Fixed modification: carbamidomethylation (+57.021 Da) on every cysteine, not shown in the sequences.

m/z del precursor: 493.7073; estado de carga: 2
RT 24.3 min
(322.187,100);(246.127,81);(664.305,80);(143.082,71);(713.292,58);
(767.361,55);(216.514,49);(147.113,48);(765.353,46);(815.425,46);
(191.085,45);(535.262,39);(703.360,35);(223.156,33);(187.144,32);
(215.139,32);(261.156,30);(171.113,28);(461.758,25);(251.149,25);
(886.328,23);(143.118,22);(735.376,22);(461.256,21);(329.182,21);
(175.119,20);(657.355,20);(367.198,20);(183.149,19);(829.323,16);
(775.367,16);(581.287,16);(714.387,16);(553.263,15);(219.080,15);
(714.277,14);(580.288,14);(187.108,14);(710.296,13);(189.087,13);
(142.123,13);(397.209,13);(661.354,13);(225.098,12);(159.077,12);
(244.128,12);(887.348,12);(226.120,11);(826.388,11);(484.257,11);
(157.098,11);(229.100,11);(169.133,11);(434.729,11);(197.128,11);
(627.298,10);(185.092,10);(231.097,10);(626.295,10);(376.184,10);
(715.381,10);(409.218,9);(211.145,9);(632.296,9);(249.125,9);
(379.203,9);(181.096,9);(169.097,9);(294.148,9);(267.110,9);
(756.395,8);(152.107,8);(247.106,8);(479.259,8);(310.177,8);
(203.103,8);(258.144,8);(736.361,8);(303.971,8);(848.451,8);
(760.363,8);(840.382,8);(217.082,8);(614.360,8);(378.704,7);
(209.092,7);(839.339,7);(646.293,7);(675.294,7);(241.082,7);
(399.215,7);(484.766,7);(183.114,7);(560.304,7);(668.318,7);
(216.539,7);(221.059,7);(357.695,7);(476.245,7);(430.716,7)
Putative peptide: CICADGYK
Confidence in the match: good
Also possible: -
Modifications: only the fixed ones | Precursor error: +0.3 ppm | Bond coverage: 5 of 7 | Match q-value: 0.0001 | Protein: Protein disulfide isomerase CRELD1 (CRELD1, Q5EA46) | Position in protein: 330-337 | Observed mass: 985.400 Da | Residues the ladder does not order: C1-I2, A4-D5
Annotated peaks: y1 (147.113), a2 (246.127), y2 (310.177), y3 (367.198), y5 (553.263), y6 (713.292)

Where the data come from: Organism: Bos taurus. Experimental condition: material: testes parenchyma. enzyme=trypsin. The measurements used Q Exactive as the mass spectrometer and HCD for fragmentation.